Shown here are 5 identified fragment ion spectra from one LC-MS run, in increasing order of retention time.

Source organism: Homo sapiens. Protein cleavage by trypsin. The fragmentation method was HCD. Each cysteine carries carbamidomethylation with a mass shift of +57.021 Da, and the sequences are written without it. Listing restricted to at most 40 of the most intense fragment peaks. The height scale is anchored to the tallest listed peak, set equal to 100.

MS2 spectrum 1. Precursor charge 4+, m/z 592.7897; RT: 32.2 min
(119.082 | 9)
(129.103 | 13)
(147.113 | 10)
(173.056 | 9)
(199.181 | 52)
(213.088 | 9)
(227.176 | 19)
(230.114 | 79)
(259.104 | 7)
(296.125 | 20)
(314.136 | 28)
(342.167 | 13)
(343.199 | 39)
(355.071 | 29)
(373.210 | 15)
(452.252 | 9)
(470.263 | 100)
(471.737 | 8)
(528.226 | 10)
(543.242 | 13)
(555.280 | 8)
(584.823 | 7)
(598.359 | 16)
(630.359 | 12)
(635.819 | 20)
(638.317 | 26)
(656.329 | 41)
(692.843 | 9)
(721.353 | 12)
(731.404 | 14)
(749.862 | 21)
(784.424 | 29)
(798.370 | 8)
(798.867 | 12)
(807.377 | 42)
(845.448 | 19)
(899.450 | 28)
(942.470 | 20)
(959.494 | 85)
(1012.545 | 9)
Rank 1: TQIPDTVN[Deamidated]GGNSGNLDGEKPPEK
Posterior probability: 0.99
Other candidates: nothing close
Formula: C98H158N28O40; Bond coverage: 15 of 22; Source protein: Ras-related protein Rab-27B (RAB27B, O00194)
Fragment matches:
(119.082 | 9) <none>
(129.103 | 13) <y1-H2O>
(147.113 | 10) <y1>
(173.056 | 9) <internal-N[Deamidated]G>
(199.181 | 52) <none>
(213.088 | 9) <b2-NH3>
(227.176 | 19) <none>
(230.114 | 79) <b2>
(259.104 | 7) <internal-GNS>
(296.125 | 20) <internal-PDT-H2O>
(314.136 | 28) <internal-PDT>
(342.167 | 13) <none>
(343.199 | 39) <b3>
(355.071 | 29) <none>
(373.210 | 15) <y3>
(452.252 | 9) <y4-H2O>
(470.263 | 100) <y4>
(471.737 | 8) <none>
(528.226 | 10) <none>
(543.242 | 13) <none>
(555.280 | 8) <b5>
(584.823 | 7) <none>
(598.359 | 16) <y5>
(630.359 | 12) <none>
(635.819 | 20) <y12++>
(638.317 | 26) <b6-H2O>
(656.329 | 41) <b6>
(692.843 | 9) <y13++>
(721.353 | 12) <y14++>
(731.404 | 14) <none>
(749.862 | 21) <y15++>
(784.424 | 29) <y7>
(798.370 | 8) <y16-H2O++>
(798.867 | 12) <y16-NH3++>
(807.377 | 42) <y16++>
(845.448 | 19) <none>
(899.450 | 28) <y8>
(942.470 | 20) <none>
(959.494 | 85) <none>
(1012.545 | 9) <none>

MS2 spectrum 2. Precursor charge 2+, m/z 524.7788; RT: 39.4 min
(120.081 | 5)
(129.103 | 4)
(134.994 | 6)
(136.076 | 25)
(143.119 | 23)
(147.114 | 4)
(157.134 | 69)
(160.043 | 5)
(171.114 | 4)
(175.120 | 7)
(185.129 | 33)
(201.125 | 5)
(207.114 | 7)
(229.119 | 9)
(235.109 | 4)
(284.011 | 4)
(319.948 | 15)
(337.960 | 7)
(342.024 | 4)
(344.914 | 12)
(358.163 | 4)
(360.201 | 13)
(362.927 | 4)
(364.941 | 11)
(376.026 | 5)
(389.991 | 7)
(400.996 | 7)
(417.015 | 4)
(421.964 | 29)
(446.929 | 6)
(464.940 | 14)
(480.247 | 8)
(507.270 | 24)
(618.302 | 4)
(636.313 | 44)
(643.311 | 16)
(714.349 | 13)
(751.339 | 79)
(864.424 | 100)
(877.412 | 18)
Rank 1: AIIDQ[Deamidated]FGQR
Posterior probability: 0.99
Other candidates: nothing close
Formula: C46H73N13O15; Bond coverage: 6 of 8; Source protein: Rab proteins geranylgeranyltransferase component A 1 (CHM, P24386)
Fragment matches:
(120.081 | 5) <F immonium>
(129.103 | 4) <none>
(134.994 | 6) <none>
(136.076 | 25) <none>
(143.119 | 23) <none>
(147.114 | 4) <none>
(157.134 | 69) <a2>
(160.043 | 5) <none>
(171.114 | 4) <none>
(175.120 | 7) <y1>
(185.129 | 33) <b2>
(201.125 | 5) <internal-ID-CO>
(207.114 | 7) <none>
(229.119 | 9) <internal-ID>
(235.109 | 4) <none>
(284.011 | 4) <none>
(319.948 | 15) <none>
(337.960 | 7) <none>
(342.024 | 4) <none>
(344.914 | 12) <none>
(358.163 | 4) <internal-IDQ[Deamidated]>
(360.201 | 13) <y3>
(362.927 | 4) <none>
(364.941 | 11) <none>
(376.026 | 5) <none>
(389.991 | 7) <none>
(400.996 | 7) <none>
(417.015 | 4) <none>
(421.964 | 29) <none>
(446.929 | 6) <none>
(464.940 | 14) <none>
(480.247 | 8) <none>
(507.270 | 24) <y4>
(618.302 | 4) <none>
(636.313 | 44) <y5>
(643.311 | 16) <none>
(714.349 | 13) <none>
(751.339 | 79) <y6>
(864.424 | 100) <y7>
(877.412 | 18) <none>

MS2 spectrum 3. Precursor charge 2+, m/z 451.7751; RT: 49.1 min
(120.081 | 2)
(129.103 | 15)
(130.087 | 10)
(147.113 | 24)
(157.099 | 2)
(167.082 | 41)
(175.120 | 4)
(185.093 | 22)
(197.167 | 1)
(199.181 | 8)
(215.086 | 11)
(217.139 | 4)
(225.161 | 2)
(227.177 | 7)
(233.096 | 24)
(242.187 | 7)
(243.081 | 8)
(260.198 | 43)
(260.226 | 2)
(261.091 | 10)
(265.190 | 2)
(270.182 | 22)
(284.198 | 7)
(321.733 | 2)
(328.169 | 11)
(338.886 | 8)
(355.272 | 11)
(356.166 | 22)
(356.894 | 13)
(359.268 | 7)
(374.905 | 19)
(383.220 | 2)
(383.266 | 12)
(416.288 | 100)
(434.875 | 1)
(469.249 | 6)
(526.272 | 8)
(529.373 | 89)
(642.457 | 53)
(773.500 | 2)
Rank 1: EMILGVLK
Posterior probability: 0.99
Other candidates: nothing close
Formula: C41H75N9O11S; Bond coverage: 7 of 7; Source protein: Synaptotagmin-like protein 5 (SYTL5, Q8TDW5)
Fragment matches:
(120.081 | 2) <none>
(129.103 | 15) <y1-H2O>
(130.087 | 10) <y1-NH3>
(147.113 | 24) <y1>
(157.099 | 2) <internal-GV>
(167.082 | 41) <none>
(175.120 | 4) <none>
(185.093 | 22) <none>
(197.167 | 1) <none>
(199.181 | 8) <internal-IL-CO>
(215.086 | 11) <none>
(217.139 | 4) <none>
(225.161 | 2) <none>
(227.177 | 7) <internal-IL>
(233.096 | 24) <a2>
(242.187 | 7) <y2-H2O>
(243.081 | 8) <b2-H2O>
(260.198 | 43) <y2>
(260.226 | 2) <none>
(261.091 | 10) <b2>
(265.190 | 2) <y5++>
(270.182 | 22) <internal-LGV>
(284.198 | 7) <internal-ILG>
(321.733 | 2) <y6++>
(328.169 | 11) <none>
(338.886 | 8) <none>
(355.272 | 11) <none>
(356.166 | 22) <b3-H2O>
(356.894 | 13) <none>
(359.268 | 7) <y3>
(374.905 | 19) <none>
(383.220 | 2) <none>
(383.266 | 12) <internal-ILGV>
(416.288 | 100) <y4>
(434.875 | 1) <none>
(469.249 | 6) <b4-H2O>
(526.272 | 8) <b5-H2O>
(529.373 | 89) <y5>
(642.457 | 53) <y6>
(773.500 | 2) <y7>

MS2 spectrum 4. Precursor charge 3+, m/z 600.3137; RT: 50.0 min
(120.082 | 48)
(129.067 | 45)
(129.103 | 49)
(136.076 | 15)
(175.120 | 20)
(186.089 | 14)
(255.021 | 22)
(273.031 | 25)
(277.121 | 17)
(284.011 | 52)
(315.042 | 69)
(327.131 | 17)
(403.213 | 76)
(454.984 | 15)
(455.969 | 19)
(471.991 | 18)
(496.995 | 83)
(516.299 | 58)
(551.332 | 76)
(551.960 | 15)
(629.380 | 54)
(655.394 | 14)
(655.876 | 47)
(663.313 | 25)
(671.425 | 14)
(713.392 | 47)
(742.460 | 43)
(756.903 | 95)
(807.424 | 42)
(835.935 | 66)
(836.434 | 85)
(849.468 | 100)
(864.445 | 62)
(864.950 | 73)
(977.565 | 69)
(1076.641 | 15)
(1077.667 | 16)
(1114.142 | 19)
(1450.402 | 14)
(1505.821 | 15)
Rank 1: AGGTSDSFVKGYLLPMR
Posterior probability: 0.99
Other candidates: nothing close
Formula: C80H127N21O24S; Bond coverage: 13 of 16; Source protein: Synaptotagmin-like protein 4 (SYTL4, Q96C24)
Fragment matches:
(120.082 | 48) <F immonium>
(129.067 | 45) <b2>
(129.103 | 49) <none>
(136.076 | 15) <Y immonium>
(175.120 | 20) <y1>
(186.089 | 14) <b3>
(255.021 | 22) <none>
(273.031 | 25) <none>
(277.121 | 17) <none>
(284.011 | 52) <none>
(315.042 | 69) <none>
(327.131 | 17) <none>
(403.213 | 76) <y3>
(454.984 | 15) <none>
(455.969 | 19) <none>
(471.991 | 18) <none>
(496.995 | 83) <none>
(516.299 | 58) <y4>
(551.332 | 76) <none>
(551.960 | 15) <none>
(629.380 | 54) <y5>
(655.394 | 14) <none>
(655.876 | 47) <y11++>
(663.313 | 25) <none>
(671.425 | 14) <none>
(713.392 | 47) <y12++>
(742.460 | 43) <none>
(756.903 | 95) <y13++>
(807.424 | 42) <y14++>
(835.935 | 66) <y15++>
(836.434 | 85) <y15++ M+1>
(849.468 | 100) <y7>
(864.445 | 62) <y16++>
(864.950 | 73) <y16++ M+1>
(977.565 | 69) <y8>
(1076.641 | 15) <y9>
(1077.667 | 16) <none>
(1114.142 | 19) <none>
(1450.402 | 14) <none>
(1505.821 | 15) <none>

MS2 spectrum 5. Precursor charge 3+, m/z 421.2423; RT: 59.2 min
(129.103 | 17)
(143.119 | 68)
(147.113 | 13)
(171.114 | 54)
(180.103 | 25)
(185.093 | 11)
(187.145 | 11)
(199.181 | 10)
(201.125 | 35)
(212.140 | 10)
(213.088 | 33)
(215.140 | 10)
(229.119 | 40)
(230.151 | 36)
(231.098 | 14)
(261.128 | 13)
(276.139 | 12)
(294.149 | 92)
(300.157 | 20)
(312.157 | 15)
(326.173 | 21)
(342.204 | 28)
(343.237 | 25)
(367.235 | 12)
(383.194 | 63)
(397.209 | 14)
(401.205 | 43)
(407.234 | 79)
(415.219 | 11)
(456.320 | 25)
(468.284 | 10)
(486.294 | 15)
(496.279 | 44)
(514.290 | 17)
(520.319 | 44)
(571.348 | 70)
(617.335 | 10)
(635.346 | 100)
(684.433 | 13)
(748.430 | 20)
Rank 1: AVETLLDLIM[Oxidation]K
Posterior probability: 0.99
Other candidates: nothing close
Formula: C56H100N12O18S; Bond coverage: 9 of 10; Source protein: Ras-related protein Rab-27B (RAB27B, O00194)
Fragment matches:
(129.103 | 17) <y1-H2O>
(143.119 | 68) <a2>
(147.113 | 13) <y1>
(171.114 | 54) <b2>
(180.103 | 25) <none>
(185.093 | 11) <none>
(187.145 | 11) <internal-TL-CO>
(199.181 | 10) <none>
(201.125 | 35) <internal-VE-CO>
(212.140 | 10) <none>
(213.088 | 33) <internal-ET-H2O>
(215.140 | 10) <internal-TL>
(229.119 | 40) <internal-VE>
(230.151 | 36) <y2-CH4SO>
(231.098 | 14) <internal-ET>
(261.128 | 13) <internal-IM[Oxidation]>
(276.139 | 12) <y2-H2O>
(294.149 | 92) <y2>
(300.157 | 20) <b3>
(312.157 | 15) <none>
(326.173 | 21) <none>
(342.204 | 28) <internal-LLD>
(343.237 | 25) <y3-CH4SO>
(367.235 | 12) <none>
(383.194 | 63) <b4-H2O>
(397.209 | 14) <none>
(401.205 | 43) <b4>
(407.234 | 79) <y3>
(415.219 | 11) <none>
(456.320 | 25) <y4-CH4SO>
(468.284 | 10) <none>
(486.294 | 15) <a5>
(496.279 | 44) <b5-H2O>
(514.290 | 17) <b5>
(520.319 | 44) <y4>
(571.348 | 70) <y5-CH4SO>
(617.335 | 10) <y5-H2O>
(635.346 | 100) <y5>
(684.433 | 13) <y6-CH4SO>
(748.430 | 20) <y6>